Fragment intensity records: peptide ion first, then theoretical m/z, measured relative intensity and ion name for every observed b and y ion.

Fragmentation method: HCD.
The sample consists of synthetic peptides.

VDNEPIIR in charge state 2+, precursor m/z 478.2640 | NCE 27
<pre>
• 175.119 : 11.0 y1
• 215.103 : 29.0 b2
• 249.674 : 4.0 y4++
• 288.203 : 5.0 y2
• 329.146 : 13.0 b3
• 371.216 : 3.0 y6++
• 401.287 : 4.0 y3
• 458.188 : 10.0 b4
• 498.340 : 100.0 y4
• 627.382 : 16.0 y5
• 741.425 : 58.0 y6
• 856.452 : 48.0 y7
</pre>

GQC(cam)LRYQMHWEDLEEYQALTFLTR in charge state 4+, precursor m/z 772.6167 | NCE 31
<pre>
• 175.119 : 12.5 y1
• 276.167 : 9.4 y2
• 389.251 : 15.6 y3
• 536.319 : 36.5 y4
• 587.766 : 8.3 b9++
• 637.367 : 71.9 y5
• 680.806 : 9.4 b10++
• 745.327 : 15.6 b11++
• 750.451 : 46.9 y6
• 780.005 : 3.1 b18+++
• 802.840 : 45.8 b12++
• 821.488 : 62.5 y7
• 851.383 : 3.1 b20+++
• 859.382 : 30.2 b13++
• 906.425 : 4.2 b7
• 923.904 : 50.0 b14++
• 949.547 : 16.7 y8
• 988.425 : 100.0 b15++
• 1037.466 : 10.4 b8
• 1069.957 : 19.8 b16++
• 1112.610 : 3.1 y9
• 1133.986 : 11.5 b17++
• 1169.504 : 8.3 b18++
• 1174.524 : 10.4 b9
• 1360.604 : 4.2 b10
</pre>

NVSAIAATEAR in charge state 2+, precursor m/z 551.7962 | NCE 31
<pre>
• 175.119 : 8.0 y1
• 214.119 : 39.0 b2
• 246.156 : 7.0 y2
• 301.151 : 5.0 b3
• 372.188 : 7.0 b4
• 375.199 : 2.0 y3
• 476.246 : 7.0 y4
• 485.272 : 3.0 b5
• 547.283 : 19.0 y5
• 556.309 : 1.0 b6
• 618.321 : 47.0 y6
• 731.405 : 27.0 y7
• 802.442 : 21.0 y8
• 857.436 : 2.0 b9
• 889.474 : 100.0 y9
• 988.542 : 1.0 y10
</pre>

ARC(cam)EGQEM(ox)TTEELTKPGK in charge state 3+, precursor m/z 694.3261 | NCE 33
<pre>
• 147.113 : 12.0 y1
• 204.134 : 16.0 y2
• 228.146 : 7.0 b2
• 287.624 : 2.0 b5++
• 301.187 : 100.0 y3
• 322.211 : 2.0 y6++
• 351.653 : 7.0 b6++
• 388.176 : 4.0 b3
• 416.174 : 14.0 b7++
• 429.282 : 20.0 y4
• 489.692 : 8.0 b8++
• 501.777 : 5.0 y9++
• 517.219 : 23.0 b4
• 530.330 : 23.0 y5
• 540.216 : 3.0 b9++
• 574.240 : 19.0 b5
• 643.414 : 24.0 y6
• 690.340 : 2.0 y12++
• 702.299 : 47.0 b6
• 772.456 : 23.0 y7
• 831.341 : 55.0 b7
• 901.499 : 25.0 y8
• 978.377 : 14.0 b8
• 1002.547 : 21.0 y9
• 1079.424 : 3.0 b9
• 1103.594 : 9.0 y10
• 1180.472 : 2.0 b10
• 1309.515 : 2.0 b11
• 1438.557 : 3.0 b12
</pre>

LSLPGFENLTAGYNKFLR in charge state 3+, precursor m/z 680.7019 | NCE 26
<pre>
• 201.123 : 6.0 b2
• 535.293 : 1.0 y9++
• 648.857 : 1.0 y11++
• 713.378 : 2.0 y12++
• 786.912 : 3.0 y13++
• 815.423 : 9.0 y14++
• 863.949 : 100.0 y15++
• 897.494 : 2.0 y7
• 920.491 : 6.0 y16++
• 964.007 : 6.0 y17++
• 968.531 : 1.0 y8
• 1069.579 : 2.0 y9
</pre>

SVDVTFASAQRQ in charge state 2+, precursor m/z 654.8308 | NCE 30
<pre>
• 147.076 : 10.0 y1
• 187.108 : 50.0 b2
• 302.135 : 100.0 b3
• 303.178 : 11.0 y2
• 401.203 : 14.0 b4
• 431.236 : 11.0 y3
• 454.733 : 2.0 y8++
• 502.273 : 23.0 y4
• 589.305 : 50.0 y5
• 649.319 : 2.0 b6
• 660.342 : 59.0 y6
• 720.356 : 1.0 b7
• 807.411 : 59.0 y7
• 908.458 : 77.0 y8
• 1007.527 : 10.0 y9
• 1122.554 : 27.0 y10
• 1162.585 : 2.0 b11
</pre>

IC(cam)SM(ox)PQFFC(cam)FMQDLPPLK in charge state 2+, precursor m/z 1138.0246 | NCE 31
<pre>
• 147.113 : 2.0 y1
• 274.122 : 19.0 b2
• 357.250 : 13.0 y3
• 361.154 : 23.0 b3
• 454.302 : 100.0 y4
• 508.189 : 14.0 b4
• 567.386 : 19.0 y5
• 682.413 : 6.0 y6
• 733.301 : 4.0 b6
• 810.472 : 6.0 y7
• 880.369 : 4.0 b7
• 884.433 : 21.0 y14++
• 941.512 : 8.0 y8
• 1027.438 : 2.0 b8
• 1088.581 : 6.0 y9
• 1248.612 : 13.0 y10
• 1395.680 : 14.0 y11
• 1542.748 : 6.0 y12
• 1767.860 : 8.0 y14
</pre>

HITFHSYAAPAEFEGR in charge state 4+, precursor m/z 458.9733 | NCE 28
<pre>
• 175.119 : 6.0 y1
• 232.140 : 22.0 y2
• 251.150 : 12.0 b2
• 254.629 : 8.0 y4++
• 318.666 : 2.0 b5++
• 361.183 : 29.0 y3
• 362.182 : 8.0 b6++
• 403.196 : 4.0 y7++
• 443.714 : 9.0 b7++
• 479.233 : 50.0 b8++
• 508.251 : 46.0 y4
• 514.751 : 100.0 b9++
• 563.277 : 10.0 b10++
• 598.796 : 19.0 b11++
• 636.325 : 2.0 b5
• 637.294 : 19.0 y5
• 663.317 : 6.0 b12++
• 708.331 : 6.0 y6
• 957.458 : 2.0 b8
• 1028.495 : 8.0 b9
</pre>

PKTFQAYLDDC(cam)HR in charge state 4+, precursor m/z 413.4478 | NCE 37
<pre>
• 156.593 : 6.0 y2++
• 175.119 : 80.0 y1
• 226.155 : 25.0 b2
• 236.608 : 16.0 y3++
• 294.121 : 11.0 y4++
• 312.178 : 31.0 y2
• 327.203 : 10.0 b3
• 337.187 : 16.0 b6++
• 351.635 : 14.0 y5++
• 408.177 : 14.0 y6++
• 472.209 : 55.0 y3
• 474.271 : 3.0 b4
• 489.709 : 2.0 y7++
• 587.235 : 50.0 y4
• 602.330 : 2.0 b5
• 673.367 : 3.0 b6
• 702.262 : 100.0 y5
• 815.346 : 39.0 y6
• 978.410 : 3.0 y7
</pre>

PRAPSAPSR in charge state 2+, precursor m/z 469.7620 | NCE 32
<pre>
• 175.119 : 59.0 y1
• 254.161 : 48.0 b2
• 325.198 : 14.0 b3
• 339.190 : 15.0 b7++
• 359.204 : 10.0 y3
• 421.236 : 20.0 y8++
• 580.320 : 63.0 b6
• 614.326 : 76.0 y6
• 685.363 : 100.0 y7
• 764.405 : 21.0 b8
</pre>

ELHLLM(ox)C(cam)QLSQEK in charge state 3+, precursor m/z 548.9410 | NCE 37
<pre>
• 147.113 : 18.0 y1
• 276.155 : 33.0 y2
• 303.684 : 2.0 b5++
• 377.202 : 9.0 b6++
• 380.193 : 70.0 b3
• 404.214 : 11.0 y3
• 457.217 : 1.0 b7++
• 491.246 : 100.0 y4
• 493.277 : 54.0 b4
• 604.330 : 72.0 y5
• 606.361 : 52.0 b5
• 732.389 : 8.0 y6
• 753.396 : 28.0 b6
• 892.419 : 12.0 y7
• 913.427 : 4.0 b7
• 1041.486 : 3.0 b8
</pre>